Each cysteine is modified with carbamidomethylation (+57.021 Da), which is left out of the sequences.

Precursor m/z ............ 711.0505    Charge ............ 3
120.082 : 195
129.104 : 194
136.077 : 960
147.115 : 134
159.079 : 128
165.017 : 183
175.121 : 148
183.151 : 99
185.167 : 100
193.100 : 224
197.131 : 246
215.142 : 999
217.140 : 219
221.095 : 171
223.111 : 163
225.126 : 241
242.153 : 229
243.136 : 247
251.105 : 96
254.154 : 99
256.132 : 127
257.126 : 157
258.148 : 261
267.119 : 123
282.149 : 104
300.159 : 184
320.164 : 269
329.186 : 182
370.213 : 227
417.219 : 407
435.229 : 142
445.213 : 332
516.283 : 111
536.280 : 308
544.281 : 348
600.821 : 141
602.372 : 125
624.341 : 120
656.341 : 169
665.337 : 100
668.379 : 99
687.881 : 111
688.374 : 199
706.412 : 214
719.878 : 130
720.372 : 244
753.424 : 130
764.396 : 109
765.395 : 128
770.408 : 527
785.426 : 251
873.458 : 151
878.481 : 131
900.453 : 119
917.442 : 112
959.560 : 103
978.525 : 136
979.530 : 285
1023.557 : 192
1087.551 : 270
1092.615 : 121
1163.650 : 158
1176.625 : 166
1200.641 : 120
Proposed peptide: EIGYVIQQIGLM[Oxidation]PHM[Oxidation]TIR
Reliability: high
Mods: oxidation on M12 and oxidation on M15
Chemical formula: C94H155N25O27S2
Calculated monoisotopic mass: 2130.0966 Da
Bond coverage: 8 of 17
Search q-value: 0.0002
Protein: Quaternary amine transport ATP-binding protein (RAK27_17090, A0AAW9JUZ1)
Residues: 77-94
Observed mass: 2130.130 Da
Stretches of unproven order: E1-I2, Y4-V5, I6-Q8, G10-L11, P13-I17
Fragment matches: 175.121: y(1) | 770.408: y(6) | 917.442: y(7) | 1087.551: y(9) | 544.281: y(9)^2 | 1200.641: y(10) | 600.821: y(10)^2 | 785.426: y(13)^2 | 243.136: b(2) | 300.159: b(3) | 706.412: y(6)-64 | 1023.557: y(9)-64 | 656.341: y(11)-17^2 | 719.878: y(12)-18^2 | 720.372: y(12)-17^2 | 753.424: y(13)-64^2 | 225.126: b(2)-18 | 282.149: b(3)-18 | 445.213: b(4)-18 | 215.142: a(2) | 193.100: internal-GY-28 | 221.095: internal-GY | 242.153: internal-IQ | 257.126: internal-QQ | 320.164: internal-GYV | 370.213: internal-IQQ | 136.077: imm Y
Apparently also in the isolation window: TGVALTLVEPYEK, charge 2, m/z 710.40; its peaks: 147.115: y(1) | 159.079: b(2) | 258.148: b(3) | 329.186: b(4) | 536.280: y(4) | 764.396: y(6) | 978.525: y(8)

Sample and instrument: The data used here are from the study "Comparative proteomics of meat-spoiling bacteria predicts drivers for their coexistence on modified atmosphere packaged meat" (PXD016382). The digesting enzyme was trypsin. MS/MS on Q Exactive HF-X, fragmentation by HCD.